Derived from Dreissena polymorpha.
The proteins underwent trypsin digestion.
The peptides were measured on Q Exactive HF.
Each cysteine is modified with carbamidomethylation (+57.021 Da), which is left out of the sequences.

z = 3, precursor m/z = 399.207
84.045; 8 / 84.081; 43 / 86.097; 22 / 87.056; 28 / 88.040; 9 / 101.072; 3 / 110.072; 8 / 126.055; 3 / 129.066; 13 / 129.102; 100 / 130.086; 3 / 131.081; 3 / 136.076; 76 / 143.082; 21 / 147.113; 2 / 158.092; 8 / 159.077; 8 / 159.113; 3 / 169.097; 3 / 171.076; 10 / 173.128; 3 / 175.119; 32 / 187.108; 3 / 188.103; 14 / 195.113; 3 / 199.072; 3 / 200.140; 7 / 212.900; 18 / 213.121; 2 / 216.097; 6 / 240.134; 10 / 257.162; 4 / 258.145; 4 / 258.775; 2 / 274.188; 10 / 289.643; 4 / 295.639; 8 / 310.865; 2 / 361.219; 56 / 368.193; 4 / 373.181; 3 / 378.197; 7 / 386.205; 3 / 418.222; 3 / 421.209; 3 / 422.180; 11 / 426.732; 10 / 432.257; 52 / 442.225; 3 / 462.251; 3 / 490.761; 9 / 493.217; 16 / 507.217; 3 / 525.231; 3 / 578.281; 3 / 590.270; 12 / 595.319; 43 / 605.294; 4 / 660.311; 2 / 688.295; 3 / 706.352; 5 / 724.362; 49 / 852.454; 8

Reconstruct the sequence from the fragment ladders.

The 3+ precursor ion, m/z 399.207, has neutral mass 1194.599 Da.

y fragments, read from the C-terminus, starting with one water and one proton (19.018):
y1 175.119: +156.101 = R
y2 274.188: +99.069 = V
y3 361.219: +87.031 = S
y4 432.257: +71.038 = A
y5 595.319: +163.062 = Y
y6 724.362: +129.043 = E
y7 852.454: +128.092 = K
Delta mass, final y ion to intact peptide (MH+): 343.15 = an open gap

So far the sequence reads <343.15>KEYASVR, with masses in place of the unread parts.

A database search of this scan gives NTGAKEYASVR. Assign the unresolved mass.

343.15: NTGA, 343.149 by calculation
Whole peptide: calculated 1194.599 Da, measured 1194.599.

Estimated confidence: 99%
Explained peaks:
- immonium Y, 136.076
- y3+, 361.219
- y4+, 432.257
- y6+, 724.362
- y5+, 595.319
- immonium K-NH3, 84.081
- y1+, 175.119
- a1+, 87.056
- a2+, 188.103
- internal GA, 129.066
- internal KE-H2O, 240.134
- y7++, 426.732
- y2+, 274.188
- y9++, 490.761
- internal TG, 159.077
- immonium E-H2O, 84.045
- y7+, 852.454
- y1-NH3+, 158.092
- internal AK, 200.140
- b2+, 216.097
- y6-H2O+, 706.352
- internal KE, 258.145
- y2-NH3+, 257.162
- internal SV, 187.108
- y7-NH3++, 418.222
- internal GAKE, 386.205
- internal SV-CO, 159.113
- internal TG-CO, 131.081
- internal KEY, 421.209
- internal GA-CO, 101.072
- b2-NH3+, 199.072
- y8++, 462.251
- internal SV-H2O, 169.097